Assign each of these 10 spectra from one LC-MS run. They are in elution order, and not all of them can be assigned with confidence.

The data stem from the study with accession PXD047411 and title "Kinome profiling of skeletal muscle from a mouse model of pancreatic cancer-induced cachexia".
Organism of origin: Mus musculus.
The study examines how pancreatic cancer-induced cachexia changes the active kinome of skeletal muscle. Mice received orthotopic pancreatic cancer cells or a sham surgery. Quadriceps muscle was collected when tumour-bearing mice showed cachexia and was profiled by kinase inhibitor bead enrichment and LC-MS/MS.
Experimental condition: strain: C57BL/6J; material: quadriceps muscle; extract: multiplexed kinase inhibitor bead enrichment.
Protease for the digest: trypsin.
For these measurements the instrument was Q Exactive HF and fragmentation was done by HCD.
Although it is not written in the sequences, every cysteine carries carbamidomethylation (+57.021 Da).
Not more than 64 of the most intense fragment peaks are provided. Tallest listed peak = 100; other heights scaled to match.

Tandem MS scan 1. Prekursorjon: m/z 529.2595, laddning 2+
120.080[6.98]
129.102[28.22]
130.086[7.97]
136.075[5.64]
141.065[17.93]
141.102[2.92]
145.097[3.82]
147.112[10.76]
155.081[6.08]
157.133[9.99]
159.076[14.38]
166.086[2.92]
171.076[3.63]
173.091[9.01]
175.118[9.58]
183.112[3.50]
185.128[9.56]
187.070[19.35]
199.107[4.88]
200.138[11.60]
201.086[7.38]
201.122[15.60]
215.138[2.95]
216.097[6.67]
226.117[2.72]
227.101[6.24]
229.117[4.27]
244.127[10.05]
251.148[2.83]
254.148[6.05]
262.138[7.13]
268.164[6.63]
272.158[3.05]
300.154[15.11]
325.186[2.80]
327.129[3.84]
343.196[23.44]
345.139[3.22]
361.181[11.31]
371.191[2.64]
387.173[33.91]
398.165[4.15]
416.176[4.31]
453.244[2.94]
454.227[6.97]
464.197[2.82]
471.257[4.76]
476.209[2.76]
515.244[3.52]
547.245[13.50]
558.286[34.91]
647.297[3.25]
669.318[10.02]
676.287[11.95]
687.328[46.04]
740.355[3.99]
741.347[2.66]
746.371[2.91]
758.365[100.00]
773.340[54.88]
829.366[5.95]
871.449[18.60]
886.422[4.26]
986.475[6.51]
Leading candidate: ADIAESQVN[-17.0265]K [medium]
Ions assigned:
120.080[6.98] <none>
129.102[28.22] <y1-18>
130.086[7.97] <y1-17>
136.075[5.64] <none>
141.065[17.93] <none>
141.102[2.92] <none>
145.097[3.82] <none>
147.112[10.76] <y1>
155.081[6.08] <none>
157.133[9.99] <IA-28 internal>
159.076[14.38] <a2>
166.086[2.92] <none>
171.076[3.63] <none>
173.091[9.01] <AE-28 internal>
175.118[9.58] <none>
183.112[3.50] <none>
185.128[9.56] <IA internal>
187.070[19.35] <b2>
199.107[4.88] <none>
200.138[11.60] <none>
201.086[7.38] <AE internal>
201.122[15.60] <DI-28 internal>
215.138[2.95] <none>
216.097[6.67] <SQ internal>
226.117[2.72] <y2-18>
227.101[6.24] <y2-17>
229.117[4.27] <DI internal>
244.127[10.05] <y2>
251.148[2.83] <none>
254.148[6.05] <none>
262.138[7.13] <none>
268.164[6.63] <none>
272.158[3.05] <a3>
300.154[15.11] <b3>
325.186[2.80] <y3-18>
327.129[3.84] <ESQ-18 internal>
343.196[23.44] <y3>
345.139[3.22] <ESQ internal>
361.181[11.31] <none>
371.191[2.64] <b4>
387.173[33.91] <none>
398.165[4.15] <none>
416.176[4.31] <AESQ internal>
453.244[2.94] <y4-18>
454.227[6.97] <y4-17>
464.197[2.82] <none>
471.257[4.76] <y4>
476.209[2.76] <none>
515.244[3.52] <none>
547.245[13.50] <none>
558.286[34.91] <y5>
647.297[3.25] <none>
669.318[10.02] <y6-18>
676.287[11.95] <none>
687.328[46.04] <y6>
740.355[3.99] <y7-18>
741.347[2.66] <none>
746.371[2.91] <none>
758.365[100.00] <y7>
773.340[54.88] <none>
829.366[5.95] <none>
871.449[18.60] <y8>
886.422[4.26] <none>
986.475[6.51] <y9>

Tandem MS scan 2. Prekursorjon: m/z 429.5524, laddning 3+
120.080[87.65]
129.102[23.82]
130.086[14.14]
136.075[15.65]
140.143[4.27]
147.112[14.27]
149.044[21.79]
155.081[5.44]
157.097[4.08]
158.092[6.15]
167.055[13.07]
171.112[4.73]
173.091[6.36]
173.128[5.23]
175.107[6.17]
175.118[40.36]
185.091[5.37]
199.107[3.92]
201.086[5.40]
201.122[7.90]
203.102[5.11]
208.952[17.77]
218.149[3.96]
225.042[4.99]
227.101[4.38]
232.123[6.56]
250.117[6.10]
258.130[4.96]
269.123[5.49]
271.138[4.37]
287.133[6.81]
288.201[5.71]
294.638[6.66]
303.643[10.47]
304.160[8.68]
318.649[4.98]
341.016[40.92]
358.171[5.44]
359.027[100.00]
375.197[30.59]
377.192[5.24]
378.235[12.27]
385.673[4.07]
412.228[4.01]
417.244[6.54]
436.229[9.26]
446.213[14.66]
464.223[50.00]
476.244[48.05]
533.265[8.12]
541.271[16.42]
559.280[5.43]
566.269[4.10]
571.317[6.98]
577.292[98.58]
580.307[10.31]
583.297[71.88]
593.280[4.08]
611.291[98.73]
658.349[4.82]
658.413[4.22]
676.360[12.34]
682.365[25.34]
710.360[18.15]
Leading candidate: RGYSFVTTAER [high]
PTMs: none
Calculated mass: 1285.6415 Da
Ions assigned:
120.080[87.65] <Imm-F>
129.102[23.82] <none>
130.086[14.14] <none>
136.075[15.65] <Imm-Y>
140.143[4.27] <none>
147.112[14.27] <none>
149.044[21.79] <none>
155.081[5.44] <TA-18 internal>
157.097[4.08] <none>
158.092[6.15] <y1-17>
167.055[13.07] <none>
171.112[4.73] <none>
173.091[6.36] <TA internal>
173.128[5.23] <VT-28 internal>
175.107[6.17] <TT-28 internal>
175.118[40.36] <y1>
185.091[5.37] <TT-18 internal>
199.107[3.92] <none>
201.086[5.40] <AE internal>
201.122[7.90] <VT internal>
203.102[5.11] <TT internal>
208.952[17.77] <none>
218.149[3.96] <none>
225.042[4.99] <none>
227.101[4.38] <none>
232.123[6.56] <none>
250.117[6.10] <none>
258.130[4.96] <none>
269.123[5.49] <none>
271.138[4.37] <none>
287.133[6.81] <y2-17>
288.201[5.71] <none>
294.638[6.66] <none>
303.643[10.47] <none>
304.160[8.68] <y2>
318.649[4.98] <none>
341.016[40.92] <none>
358.171[5.44] <y3-17>
359.027[100.00] <none>
375.197[30.59] <y3>
377.192[5.24] <b3>
378.235[12.27] <none>
385.673[4.07] <none>
412.228[4.01] <none>
417.244[6.54] <none>
436.229[9.26] <a4>
446.213[14.66] <b4-18>
464.223[50.00] <b4>
476.244[48.05] <y4>
533.265[8.12] <none>
541.271[16.42] <none>
559.280[5.43] <y5-18>
566.269[4.10] <none>
571.317[6.98] <none>
577.292[98.58] <y5>
580.307[10.31] <none>
583.297[71.88] <a5>
593.280[4.08] <b5-18>
611.291[98.73] <b5>
658.349[4.82] <y6-18>
658.413[4.22] <none>
676.360[12.34] <y6>
682.365[25.34] <a6>
710.360[18.15] <b6>

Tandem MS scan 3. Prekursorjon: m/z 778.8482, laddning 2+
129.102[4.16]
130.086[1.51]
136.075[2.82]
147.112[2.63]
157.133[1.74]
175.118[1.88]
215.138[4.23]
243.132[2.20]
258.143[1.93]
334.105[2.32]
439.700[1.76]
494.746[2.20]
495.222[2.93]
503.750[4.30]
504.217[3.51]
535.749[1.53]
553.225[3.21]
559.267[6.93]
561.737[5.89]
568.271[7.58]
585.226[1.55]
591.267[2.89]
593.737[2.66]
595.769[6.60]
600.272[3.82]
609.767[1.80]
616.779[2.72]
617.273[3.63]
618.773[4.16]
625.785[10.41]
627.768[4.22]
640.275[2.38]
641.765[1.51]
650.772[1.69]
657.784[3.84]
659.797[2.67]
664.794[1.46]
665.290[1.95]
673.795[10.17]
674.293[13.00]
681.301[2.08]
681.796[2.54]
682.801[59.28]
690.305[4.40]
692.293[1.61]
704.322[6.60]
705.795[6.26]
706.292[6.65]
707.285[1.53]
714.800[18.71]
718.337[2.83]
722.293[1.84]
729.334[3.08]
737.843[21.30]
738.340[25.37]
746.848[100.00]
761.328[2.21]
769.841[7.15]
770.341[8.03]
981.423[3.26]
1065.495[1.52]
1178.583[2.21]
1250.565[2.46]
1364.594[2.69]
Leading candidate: unidentified

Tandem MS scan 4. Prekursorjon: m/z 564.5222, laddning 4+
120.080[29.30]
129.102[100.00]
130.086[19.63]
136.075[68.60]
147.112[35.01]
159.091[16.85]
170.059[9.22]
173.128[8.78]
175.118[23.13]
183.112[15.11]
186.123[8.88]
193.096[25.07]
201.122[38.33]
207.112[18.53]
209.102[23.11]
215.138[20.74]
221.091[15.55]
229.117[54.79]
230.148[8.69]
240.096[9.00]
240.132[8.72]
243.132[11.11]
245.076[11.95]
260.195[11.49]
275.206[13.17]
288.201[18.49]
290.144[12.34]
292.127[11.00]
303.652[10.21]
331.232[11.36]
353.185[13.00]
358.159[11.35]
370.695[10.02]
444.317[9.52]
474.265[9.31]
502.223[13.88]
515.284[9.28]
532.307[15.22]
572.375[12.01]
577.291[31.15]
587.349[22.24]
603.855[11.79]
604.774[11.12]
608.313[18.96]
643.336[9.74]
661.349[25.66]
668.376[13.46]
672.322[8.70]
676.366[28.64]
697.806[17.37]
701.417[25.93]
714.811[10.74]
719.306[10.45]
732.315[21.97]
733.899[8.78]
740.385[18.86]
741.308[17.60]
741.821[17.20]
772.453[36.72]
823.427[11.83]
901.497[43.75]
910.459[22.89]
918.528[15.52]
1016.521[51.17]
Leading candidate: TKLEQQVDDLEGSLEQEKK and a calcium ion in place of two protons (+37.947 Da), position not fixed by the fragments [low]
Ions assigned:
120.080[29.30] <none>
129.102[100.00] <y1-18>
130.086[19.63] <y1-17>
136.075[68.60] <none>
147.112[35.01] <y1>
159.091[16.85] <none>
170.059[9.22] <none>
173.128[8.78] <none>
175.118[23.13] <none>
183.112[15.11] <none>
186.123[8.88] <none>
193.096[25.07] <none>
201.122[38.33] <none>
207.112[18.53] <none>
209.102[23.11] <none>
215.138[20.74] <none>
221.091[15.55] <none>
229.117[54.79] <none>
230.148[8.69] <b2>
240.096[9.00] <none>
240.132[8.72] <none>
243.132[11.11] <none>
245.076[11.95] <none>
260.195[11.49] <none>
275.206[13.17] <y2>
288.201[18.49] <none>
290.144[12.34] <none>
292.127[11.00] <none>
303.652[10.21] <none>
331.232[11.36] <none>
353.185[13.00] <none>
358.159[11.35] <none>
370.695[10.02] <none>
444.317[9.52] <none>
474.265[9.31] <none>
502.223[13.88] <none>
515.284[9.28] <y4-17>
532.307[15.22] <y4>
572.375[12.01] <none>
577.291[31.15] <none>
587.349[22.24] <none>
603.855[11.79] <none>
604.774[11.12] <b10^2>
608.313[18.96] <none>
643.336[9.74] <y5-18>
661.349[25.66] <y5>
668.376[13.46] <none>
672.322[8.70] <none>
676.366[28.64] <none>
697.806[17.37] <b12^2>
701.417[25.93] <none>
714.811[10.74] <y12^2>
719.306[10.45] <none>
732.315[21.97] <b13-18^2>
733.899[8.78] <none>
740.385[18.86] <none>
741.308[17.60] <none>
741.821[17.20] <none>
772.453[36.72] <none>
823.427[11.83] <none>
901.497[43.75] <none>
910.459[22.89] <none>
918.528[15.52] <none>
1016.521[51.17] <none>

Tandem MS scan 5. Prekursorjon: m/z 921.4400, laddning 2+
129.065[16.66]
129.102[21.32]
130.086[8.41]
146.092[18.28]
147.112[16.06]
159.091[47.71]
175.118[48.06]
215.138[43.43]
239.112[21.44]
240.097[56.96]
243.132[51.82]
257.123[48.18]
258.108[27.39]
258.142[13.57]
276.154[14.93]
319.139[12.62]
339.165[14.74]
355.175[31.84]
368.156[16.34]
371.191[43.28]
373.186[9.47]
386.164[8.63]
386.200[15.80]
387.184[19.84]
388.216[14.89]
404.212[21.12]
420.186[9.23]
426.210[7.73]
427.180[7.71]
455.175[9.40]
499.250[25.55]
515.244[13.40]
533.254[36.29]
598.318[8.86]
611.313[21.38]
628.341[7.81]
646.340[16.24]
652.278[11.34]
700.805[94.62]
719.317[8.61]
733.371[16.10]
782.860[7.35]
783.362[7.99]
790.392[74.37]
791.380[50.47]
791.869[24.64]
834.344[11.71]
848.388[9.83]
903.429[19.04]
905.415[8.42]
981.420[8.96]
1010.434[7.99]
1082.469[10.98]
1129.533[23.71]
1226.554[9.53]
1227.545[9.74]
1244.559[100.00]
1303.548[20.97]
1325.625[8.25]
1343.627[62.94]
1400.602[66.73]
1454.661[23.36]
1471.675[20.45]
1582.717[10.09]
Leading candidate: LEQQVDD[-18.0106]LEGSLEQEK [medium] / LEQQVDDLE[-18.0106]GSLEQEK [very low]
Ions assigned, assuming the first:
129.065[16.66] <none>
129.102[21.32] <y1-18>
130.086[8.41] <y1-17>
146.092[18.28] <none>
147.112[16.06] <y1>
159.091[47.71] <none>
175.118[48.06] <none>
215.138[43.43] <a2>
239.112[21.44] <none>
240.097[56.96] <EQ-18 internal>
243.132[51.82] <b2>
257.123[48.18] <QQ internal>
258.108[27.39] <EQ internal>
258.142[13.57] <y2-18>
276.154[14.93] <y2>
319.139[12.62] <none>
339.165[14.74] <none>
355.175[31.84] <none>
368.156[16.34] <EQQ-18 internal>
371.191[43.28] <b3>
373.186[9.47] <none>
386.164[8.63] <EQQ internal>
386.200[15.80] <y3-18>
387.184[19.84] <y3-17>
388.216[14.89] <none>
404.212[21.12] <y3>
420.186[9.23] <none>
426.210[7.73] <none>
427.180[7.71] <none>
455.175[9.40] <DD[-18.0106]LE internal>
499.250[25.55] <b4>
515.244[13.40] <y4-18>
533.254[36.29] <y4>
598.318[8.86] <b5>
611.313[21.38] <none>
628.341[7.81] <none>
646.340[16.24] <y5>
652.278[11.34] <none>
700.805[94.62] <none>
719.317[8.61] <none>
733.371[16.10] <y6>
782.860[7.35] <none>
783.362[7.99] <none>
790.392[74.37] <y7>
791.380[50.47] <none>
791.869[24.64] <y14-17^2>
834.344[11.71] <none>
848.388[9.83] <none>
903.429[19.04] <none>
905.415[8.42] <none>
981.420[8.96] <none>
1010.434[7.99] <none>
1082.469[10.98] <none>
1129.533[23.71] <y10>
1226.554[9.53] <y11-18>
1227.545[9.74] <none>
1244.559[100.00] <y11>
1303.548[20.97] <none>
1325.625[8.25] <y12-18>
1343.627[62.94] <y12>
1400.602[66.73] <none>
1454.661[23.36] <y13-17>
1471.675[20.45] <y13>
1582.717[10.09] <y14-17>

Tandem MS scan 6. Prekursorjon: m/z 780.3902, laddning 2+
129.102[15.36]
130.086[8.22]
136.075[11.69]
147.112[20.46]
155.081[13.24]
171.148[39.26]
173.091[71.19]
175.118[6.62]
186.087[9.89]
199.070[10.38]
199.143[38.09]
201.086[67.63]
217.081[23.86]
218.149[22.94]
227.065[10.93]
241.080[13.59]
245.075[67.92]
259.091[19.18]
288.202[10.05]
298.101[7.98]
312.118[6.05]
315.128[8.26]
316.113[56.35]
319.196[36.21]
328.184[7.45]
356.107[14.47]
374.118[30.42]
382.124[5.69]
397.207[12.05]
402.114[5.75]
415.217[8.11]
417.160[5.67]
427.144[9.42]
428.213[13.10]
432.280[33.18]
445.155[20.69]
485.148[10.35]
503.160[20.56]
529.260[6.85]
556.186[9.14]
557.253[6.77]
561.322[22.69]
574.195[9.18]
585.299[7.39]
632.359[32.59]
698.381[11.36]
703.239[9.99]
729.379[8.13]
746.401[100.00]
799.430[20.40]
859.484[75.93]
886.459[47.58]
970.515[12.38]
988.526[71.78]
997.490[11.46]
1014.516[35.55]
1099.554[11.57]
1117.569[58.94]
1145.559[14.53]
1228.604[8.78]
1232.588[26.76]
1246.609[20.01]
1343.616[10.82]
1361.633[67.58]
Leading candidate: VVESMQSTLD[-18.0106]AEIR [medium] / VVESMQSTLDAE[-18.0106]IR [very low]
Ions assigned, assuming the first:
129.102[15.36] <none>
130.086[8.22] <none>
136.075[11.69] <none>
147.112[20.46] <none>
155.081[13.24] <none>
171.148[39.26] <a2>
173.091[71.19] <none>
175.118[6.62] <y1>
186.087[9.89] <none>
199.070[10.38] <none>
199.143[38.09] <b2>
201.086[67.63] <none>
217.081[23.86] <none>
218.149[22.94] <none>
227.065[10.93] <none>
241.080[13.59] <none>
245.075[67.92] <none>
259.091[19.18] <none>
288.202[10.05] <y2>
298.101[7.98] <D[-18.0106]AE internal>
312.118[6.05] <none>
315.128[8.26] <none>
316.113[56.35] <none>
319.196[36.21] <none>
328.184[7.45] <b3>
356.107[14.47] <none>
374.118[30.42] <none>
382.124[5.69] <none>
397.207[12.05] <b4-18>
402.114[5.75] <none>
415.217[8.11] <b4>
417.160[5.67] <none>
427.144[9.42] <none>
428.213[13.10] <none>
432.280[33.18] <none>
445.155[20.69] <none>
485.148[10.35] <none>
503.160[20.56] <none>
529.260[6.85] <none>
556.186[9.14] <none>
557.253[6.77] <none>
561.322[22.69] <none>
574.195[9.18] <none>
585.299[7.39] <y5>
632.359[32.59] <none>
698.381[11.36] <y6>
703.239[9.99] <none>
729.379[8.13] <none>
746.401[100.00] <none>
799.430[20.40] <y7>
859.484[75.93] <none>
886.459[47.58] <y8>
970.515[12.38] <none>
988.526[71.78] <none>
997.490[11.46] <y9-17>
1014.516[35.55] <y9>
1099.554[11.57] <none>
1117.569[58.94] <none>
1145.559[14.53] <y10>
1228.604[8.78] <none>
1232.588[26.76] <y11>
1246.609[20.01] <none>
1343.616[10.82] <y12-18>
1361.633[67.58] <y12>

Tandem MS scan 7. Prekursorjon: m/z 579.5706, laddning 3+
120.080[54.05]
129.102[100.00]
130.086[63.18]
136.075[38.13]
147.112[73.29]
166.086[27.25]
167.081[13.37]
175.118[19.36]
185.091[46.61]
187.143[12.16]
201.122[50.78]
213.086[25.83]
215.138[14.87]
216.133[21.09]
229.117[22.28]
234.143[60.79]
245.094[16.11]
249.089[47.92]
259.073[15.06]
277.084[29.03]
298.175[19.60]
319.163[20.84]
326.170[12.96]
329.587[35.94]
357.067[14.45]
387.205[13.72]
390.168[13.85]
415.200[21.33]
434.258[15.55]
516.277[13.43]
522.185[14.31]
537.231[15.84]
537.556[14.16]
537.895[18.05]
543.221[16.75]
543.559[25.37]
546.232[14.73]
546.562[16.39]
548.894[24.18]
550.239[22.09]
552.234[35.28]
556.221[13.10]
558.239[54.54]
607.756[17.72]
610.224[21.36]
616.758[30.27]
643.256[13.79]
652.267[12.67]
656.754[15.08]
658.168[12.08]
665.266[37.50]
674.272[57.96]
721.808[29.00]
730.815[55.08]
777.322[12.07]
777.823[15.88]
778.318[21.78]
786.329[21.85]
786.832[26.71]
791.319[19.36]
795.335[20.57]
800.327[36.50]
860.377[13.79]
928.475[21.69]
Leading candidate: M[+15.9949]EIDDLASNMETVSK with a calcium ion in place of two protons (+37.947 Da); the site is not settled [fairly high]
Ions assigned:
120.080[54.05] <none>
129.102[100.00] <y1-18>
130.086[63.18] <y1-17>
136.075[38.13] <none>
147.112[73.29] <y1>
166.086[27.25] <none>
167.081[13.37] <none>
175.118[19.36] <none>
185.091[46.61] <none>
187.143[12.16] <none>
201.122[50.78] <none>
213.086[25.83] <b2-64>
215.138[14.87] <none>
216.133[21.09] <y2-18>
229.117[22.28] <none>
234.143[60.79] <y2>
245.094[16.11] <none>
249.089[47.92] <a2>
259.073[15.06] <b2-18>
277.084[29.03] <b2>
298.175[19.60] <none>
319.163[20.84] <none>
326.170[12.96] <b3-64>
329.587[35.94] <none>
357.067[14.45] <none>
387.205[13.72] <none>
390.168[13.85] <b3>
415.200[21.33] <none>
434.258[15.55] <y4>
516.277[13.43] <none>
522.185[14.31] <none>
537.231[15.84] <none>
537.556[14.16] <none>
537.895[18.05] <none>
543.221[16.75] <none>
543.559[25.37] <none>
546.232[14.73] <none>
546.562[16.39] <none>
548.894[24.18] <none>
550.239[22.09] <none>
552.234[35.28] <none>
556.221[13.10] <none>
558.239[54.54] <precursor-64^3>
607.756[17.72] <y11-18^2>
610.224[21.36] <none>
616.758[30.27] <y11^2>
643.256[13.79] <none>
652.267[12.67] <none>
656.754[15.08] <none>
658.168[12.08] <b5>
665.266[37.50] <y12-18^2>
674.272[57.96] <y12^2>
721.808[29.00] <y13-18^2>
730.815[55.08] <y13^2>
777.322[12.07] <none>
777.823[15.88] <none>
778.318[21.78] <none>
786.329[21.85] <y14-18^2>
786.832[26.71] <y14-18^2 isotope>
791.319[19.36] <none>
795.335[20.57] <y14^2>
800.327[36.50] <none>
860.377[13.79] <none>
928.475[21.69] <none>

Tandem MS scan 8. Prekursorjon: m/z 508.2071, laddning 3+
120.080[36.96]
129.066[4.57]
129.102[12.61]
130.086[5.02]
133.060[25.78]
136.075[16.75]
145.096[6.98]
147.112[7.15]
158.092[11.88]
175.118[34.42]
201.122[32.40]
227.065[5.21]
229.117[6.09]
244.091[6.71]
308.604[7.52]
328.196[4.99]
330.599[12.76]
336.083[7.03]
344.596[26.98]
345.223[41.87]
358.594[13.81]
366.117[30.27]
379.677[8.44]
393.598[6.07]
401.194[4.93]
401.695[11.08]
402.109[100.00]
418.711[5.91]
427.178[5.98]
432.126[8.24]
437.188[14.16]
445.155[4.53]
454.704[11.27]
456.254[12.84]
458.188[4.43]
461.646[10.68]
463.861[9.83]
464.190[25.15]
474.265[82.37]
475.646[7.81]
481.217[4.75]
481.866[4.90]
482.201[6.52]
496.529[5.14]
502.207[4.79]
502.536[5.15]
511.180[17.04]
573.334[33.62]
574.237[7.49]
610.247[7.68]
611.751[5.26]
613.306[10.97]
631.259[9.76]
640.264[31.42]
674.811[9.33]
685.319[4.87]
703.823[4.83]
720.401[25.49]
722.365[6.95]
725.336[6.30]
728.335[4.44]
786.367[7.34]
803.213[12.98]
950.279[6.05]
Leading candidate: DQGGYEDFVEGLR with a calcium ion in place of two protons (+37.947 Da) (unlocalised) [fairly high]
Ions assigned:
120.080[36.96] <Imm-F>
129.066[4.57] <none>
129.102[12.61] <none>
130.086[5.02] <none>
133.060[25.78] <none>
136.075[16.75] <Imm-Y>
145.096[6.98] <none>
147.112[7.15] <none>
158.092[11.88] <y1-17>
175.118[34.42] <y1>
201.122[32.40] <VE-28 internal>
227.065[5.21] <b2-17>
229.117[6.09] <VE internal>
244.091[6.71] <b2>
308.604[7.52] <none>
328.196[4.99] <y3-17>
330.599[12.76] <none>
336.083[7.03] <none>
344.596[26.98] <none>
345.223[41.87] <y3>
358.594[13.81] <none>
366.117[30.27] <none>
379.677[8.44] <none>
393.598[6.07] <none>
401.194[4.93] <none>
401.695[11.08] <none>
402.109[100.00] <none>
418.711[5.91] <none>
427.178[5.98] <y11^3>
432.126[8.24] <none>
437.188[14.16] <none>
445.155[4.53] <none>
454.704[11.27] <none>
456.254[12.84] <y4-18>
458.188[4.43] <none>
461.646[10.68] <none>
463.861[9.83] <none>
464.190[25.15] <none>
474.265[82.37] <y4>
475.646[7.81] <none>
481.217[4.75] <none>
481.866[4.90] <none>
482.201[6.52] <none>
496.529[5.14] <none>
502.207[4.79] <precursor-18^3>
502.536[5.15] <precursor-17^3>
511.180[17.04] <none>
573.334[33.62] <y5>
574.237[7.49] <y9-18^2>
610.247[7.68] <none>
611.751[5.26] <y10^2>
613.306[10.97] <none>
631.259[9.76] <y11-18^2>
640.264[31.42] <y11^2>
674.811[9.33] <none>
685.319[4.87] <none>
703.823[4.83] <none>
720.401[25.49] <y6>
722.365[6.95] <none>
725.336[6.30] <none>
728.335[4.44] <none>
786.367[7.34] <none>
803.213[12.98] <b7>
950.279[6.05] <b8>

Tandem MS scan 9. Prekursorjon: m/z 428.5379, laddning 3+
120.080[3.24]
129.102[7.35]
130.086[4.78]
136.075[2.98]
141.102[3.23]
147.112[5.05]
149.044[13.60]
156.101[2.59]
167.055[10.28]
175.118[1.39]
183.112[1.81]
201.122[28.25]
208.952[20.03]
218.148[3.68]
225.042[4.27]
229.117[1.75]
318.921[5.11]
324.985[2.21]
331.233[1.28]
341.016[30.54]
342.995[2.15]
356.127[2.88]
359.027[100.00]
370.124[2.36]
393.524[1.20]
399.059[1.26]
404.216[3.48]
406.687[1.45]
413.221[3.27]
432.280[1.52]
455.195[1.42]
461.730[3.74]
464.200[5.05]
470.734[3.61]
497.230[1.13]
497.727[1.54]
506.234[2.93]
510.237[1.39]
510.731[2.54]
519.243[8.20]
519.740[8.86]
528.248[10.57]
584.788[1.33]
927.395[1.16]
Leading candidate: DIDDLELTLAK plus a calcium ion in place of two protons (+37.947 Da), site not determined [fairly high]
Ions assigned:
120.080[3.24] <none>
129.102[7.35] <y1-18>
130.086[4.78] <y1-17>
136.075[2.98] <none>
141.102[3.23] <none>
147.112[5.05] <y1>
149.044[13.60] <none>
156.101[2.59] <none>
167.055[10.28] <none>
175.118[1.39] <none>
183.112[1.81] <none>
201.122[28.25] <a2>
208.952[20.03] <none>
218.148[3.68] <y2>
225.042[4.27] <none>
229.117[1.75] <b2>
318.921[5.11] <none>
324.985[2.21] <none>
331.233[1.28] <y3>
341.016[30.54] <none>
342.995[2.15] <none>
356.127[2.88] <none>
359.027[100.00] <none>
370.124[2.36] <none>
393.524[1.20] <none>
399.059[1.26] <none>
404.216[3.48] <y7-18^2>
406.687[1.45] <none>
413.221[3.27] <y7^2>
432.280[1.52] <y4>
455.195[1.42] <none>
461.730[3.74] <y8-18^2>
464.200[5.05] <none>
470.734[3.61] <y8^2>
497.230[1.13] <none>
497.727[1.54] <none>
506.234[2.93] <none>
510.237[1.39] <none>
510.731[2.54] <none>
519.243[8.20] <y9-18^2>
519.740[8.86] <y9-17^2>
528.248[10.57] <y9^2>
584.788[1.33] <y10^2>
927.395[1.16] <none>

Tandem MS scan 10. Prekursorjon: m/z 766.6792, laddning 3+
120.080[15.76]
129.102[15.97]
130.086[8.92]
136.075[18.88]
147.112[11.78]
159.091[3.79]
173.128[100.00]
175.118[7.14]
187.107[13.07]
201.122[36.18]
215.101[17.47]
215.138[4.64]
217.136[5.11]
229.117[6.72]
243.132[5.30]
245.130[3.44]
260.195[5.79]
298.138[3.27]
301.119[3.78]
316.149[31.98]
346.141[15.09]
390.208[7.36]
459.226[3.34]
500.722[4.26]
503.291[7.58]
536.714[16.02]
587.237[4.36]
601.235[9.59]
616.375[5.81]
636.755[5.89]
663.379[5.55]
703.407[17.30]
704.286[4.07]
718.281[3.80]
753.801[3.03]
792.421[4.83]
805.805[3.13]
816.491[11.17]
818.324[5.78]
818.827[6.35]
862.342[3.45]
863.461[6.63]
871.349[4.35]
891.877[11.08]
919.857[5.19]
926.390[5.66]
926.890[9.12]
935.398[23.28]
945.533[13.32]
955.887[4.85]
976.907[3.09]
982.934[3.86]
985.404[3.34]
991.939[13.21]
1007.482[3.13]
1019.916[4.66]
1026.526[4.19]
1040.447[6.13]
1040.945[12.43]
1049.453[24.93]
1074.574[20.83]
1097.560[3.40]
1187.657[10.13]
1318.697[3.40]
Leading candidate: SLDLSGQAFDEAYAEFQQLK with a potassium ion in place of a proton (+37.956 Da); the site is not settled [fairly high]
Ions assigned:
120.080[15.76] <Imm-F>
129.102[15.97] <y1-18>
130.086[8.92] <y1-17>
136.075[18.88] <Imm-Y>
147.112[11.78] <y1>
159.091[3.79] <none>
173.128[100.00] <a2>
175.118[7.14] <none>
187.107[13.07] <none>
201.122[36.18] <b2>
215.101[17.47] <none>
215.138[4.64] <none>
217.136[5.11] <none>
229.117[6.72] <LD internal>
243.132[5.30] <none>
245.130[3.44] <none>
260.195[5.79] <y2>
298.138[3.27] <b3-18>
301.119[3.78] <none>
316.149[31.98] <b3>
346.141[15.09] <none>
390.208[7.36] <none>
459.226[3.34] <none>
500.722[4.26] <none>
503.291[7.58] <none>
536.714[16.02] <none>
587.237[4.36] <none>
601.235[9.59] <none>
616.375[5.81] <none>
636.755[5.89] <none>
663.379[5.55] <y5>
703.407[17.30] <none>
704.286[4.07] <none>
718.281[3.80] <none>
753.801[3.03] <none>
792.421[4.83] <y6>
805.805[3.13] <none>
816.491[11.17] <none>
818.324[5.78] <none>
818.827[6.35] <none>
862.342[3.45] <none>
863.461[6.63] <y7>
871.349[4.35] <none>
891.877[11.08] <y15^2>
919.857[5.19] <none>
926.390[5.66] <y16-18^2>
926.890[9.12] <y16-17^2>
935.398[23.28] <y16^2>
945.533[13.32] <none>
955.887[4.85] <none>
976.907[3.09] <none>
982.934[3.86] <y17-18^2>
985.404[3.34] <none>
991.939[13.21] <y17^2>
1007.482[3.13] <none>
1019.916[4.66] <none>
1026.526[4.19] <y8>
1040.447[6.13] <y18-18^2>
1040.945[12.43] <y18-17^2>
1049.453[24.93] <y18^2>
1074.574[20.83] <none>
1097.560[3.40] <y9>
1187.657[10.13] <none>
1318.697[3.40] <none>